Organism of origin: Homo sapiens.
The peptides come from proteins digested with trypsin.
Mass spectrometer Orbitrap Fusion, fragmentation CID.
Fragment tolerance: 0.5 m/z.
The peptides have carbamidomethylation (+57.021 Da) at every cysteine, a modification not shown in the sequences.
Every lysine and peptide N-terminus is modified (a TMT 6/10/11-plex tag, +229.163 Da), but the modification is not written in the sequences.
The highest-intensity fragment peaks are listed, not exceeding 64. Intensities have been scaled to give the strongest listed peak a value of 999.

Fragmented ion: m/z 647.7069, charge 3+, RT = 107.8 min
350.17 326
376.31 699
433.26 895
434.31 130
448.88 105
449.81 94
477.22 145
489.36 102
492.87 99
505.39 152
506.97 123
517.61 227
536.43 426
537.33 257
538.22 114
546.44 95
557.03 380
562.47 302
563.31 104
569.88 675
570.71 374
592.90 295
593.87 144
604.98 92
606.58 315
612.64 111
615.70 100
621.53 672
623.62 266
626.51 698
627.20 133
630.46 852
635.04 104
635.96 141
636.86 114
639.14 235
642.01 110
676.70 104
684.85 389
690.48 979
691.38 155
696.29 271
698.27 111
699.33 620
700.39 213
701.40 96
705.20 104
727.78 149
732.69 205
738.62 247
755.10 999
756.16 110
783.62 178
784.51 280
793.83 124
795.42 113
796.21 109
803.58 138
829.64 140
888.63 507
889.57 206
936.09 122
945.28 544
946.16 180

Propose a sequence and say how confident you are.
TLHSIDLEIQEGK
Estimated confidence: near certain

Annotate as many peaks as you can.
| m/z | ion |
|---|---|
| 755.10 | b11 2+ |
| 690.48 | y4 |
| 433.26 | y2 |
| 376.31 | y1 |
| 626.51 | b9 2+ |
| 569.88 | b8 2+ |
| 562.47 | y3 |
| 783.62 | b12 2+ |
| 691.38 | y4 isotope |
| 505.39 | b7 2+ |
| 803.58 | y5 |
| 434.31 | y2 isotope |
| 642.01 | p-H2O 3+ |
| 448.88 | b6 2+ |
| 563.31 | y3 isotope |

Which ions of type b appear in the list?
b6, b7, b8, b9, b11 and b12.

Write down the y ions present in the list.
y1, y2, y3, y4 and y5.

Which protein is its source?
ATP-binding cassette sub-family C member 5 (ABCC5, O15440), residues 577 to 589.